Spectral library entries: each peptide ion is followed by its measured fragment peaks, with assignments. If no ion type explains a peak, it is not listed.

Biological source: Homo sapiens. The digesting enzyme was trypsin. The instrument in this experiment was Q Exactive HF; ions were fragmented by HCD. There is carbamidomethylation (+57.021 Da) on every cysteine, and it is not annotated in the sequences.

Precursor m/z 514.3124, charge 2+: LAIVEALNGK
- [129.102,49] <y1-H2O>
- [130.086,22] <y1-NH3>
- [147.113,34] <y1>
- [157.134,84] <a2>
- [185.129,100] <b2>
- [185.165,51] <int(IV-CO)>
- [213.160,22] <int(IV)>
- [298.212,31] <b3>
- [301.151,17] <y3-NH3>
- [318.177,40] <y3>
- [413.239,15] <int(AIVE)>
- [431.262,22] <y4>
- [502.298,45] <y5>
- [631.341,90] <y6>
- [730.409,98] <y7>
- [843.493,46] <y8>
- [914.534,15] <y9>
Confidence in the match: 99%